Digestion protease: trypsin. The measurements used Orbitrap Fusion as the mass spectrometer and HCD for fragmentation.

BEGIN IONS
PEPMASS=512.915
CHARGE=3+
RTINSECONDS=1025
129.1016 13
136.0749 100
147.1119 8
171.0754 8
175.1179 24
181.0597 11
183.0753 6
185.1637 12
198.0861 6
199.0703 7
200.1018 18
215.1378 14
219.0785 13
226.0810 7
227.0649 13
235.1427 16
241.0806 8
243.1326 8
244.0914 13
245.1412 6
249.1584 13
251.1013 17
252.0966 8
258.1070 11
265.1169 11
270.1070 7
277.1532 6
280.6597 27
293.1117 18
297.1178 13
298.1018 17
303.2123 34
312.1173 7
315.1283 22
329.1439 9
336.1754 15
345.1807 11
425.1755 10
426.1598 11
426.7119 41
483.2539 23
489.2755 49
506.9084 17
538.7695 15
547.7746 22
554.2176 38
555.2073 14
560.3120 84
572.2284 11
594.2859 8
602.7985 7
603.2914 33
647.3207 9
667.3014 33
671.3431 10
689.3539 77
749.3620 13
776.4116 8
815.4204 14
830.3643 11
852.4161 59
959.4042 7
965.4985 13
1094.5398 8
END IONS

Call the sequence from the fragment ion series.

Neutral mass 1535.723 Da (precursor m/z 512.915, 3+).

Stepping through the y ions from the C-terminus, beginning from water plus a proton (19.018):
y1 175.1179: +156.1001 = R
y2 303.2123: +128.0944 = K
y 489.2755: +186.0632 = perhaps W, or A + D, or E + G (order unknown)
y 560.3120: +71.0365 = A
y 689.3539: +129.0419 = E
y 852.4161: +163.0622 = Y
y 965.4985: +113.0824 = L/I
y 1094.5398: +129.0413 = E
Delta (MH+ - last y): 442.19 = a gap (residues unknown)

b ions in order from the N-terminus, measured from a proton (1.007):
b2 244.0914: +243.0841 = perhaps D + Q, or E + N, or G + W (order unknown)
b3 315.1283: +71.0369 = A
b5 572.2284: +257.1001 = perhaps A + W, or C(+57.02) + P, or E + Q (order unknown)

b 315.1283 plus y 1094.5398 differs from the neutral mass plus two protons by 128.07 = Q

Result: [gap 243.0841]AQELYEA[gap 186.0632]KR, incomplete where a mass is shown. Leu and Ile weigh the same, so both are written L.

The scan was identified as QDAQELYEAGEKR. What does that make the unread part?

243.0841 Da is QD, whose residues add up to 243.086.
186.0632 Da is GE, whose residues add up to 186.064.
Whole peptide: calculated 1535.722 Da, measured 1535.723.

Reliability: 99%
Peak assignments: Y immonium 136.07, y1 175.12, int(AQ) 200.10, int(EL-CO) 215.14, b2-H2O 226.08, b2-NH3 227.06, int(EL) 243.13, b2 244.09, y4++ 245.14, int(LY-CO) 249.16, int(QE) 258.11, int(YE-CO) 265.12, int(LY) 277.15, y5++ 280.66, int(YE) 293.11, b3-H2O 297.12, b3-NH3 298.10, y2 303.21, b3 315.13, int(AQE) 329.14, y6-H2O++ 336.18, y6++ 345.18, b4-H2O 425.18, b4-NH3 426.16, y7++ 426.71, y8++ 483.25, y4 489.28, precursor-H2O+++ 506.91, y9-H2O++ 538.77, y9++ 547.77, b5-H2O 554.22, b5-NH3 555.21, y5 560.31, b5 572.23, y10-H2O++ 602.80, y10-NH3++ 603.29, y11++ 647.32, b6-H2O 667.30, y6-H2O 671.34, y6 689.35, b7-H2O 830.36, y7 852.42, b8-H2O 959.40, y8 965.50, y9 1094.54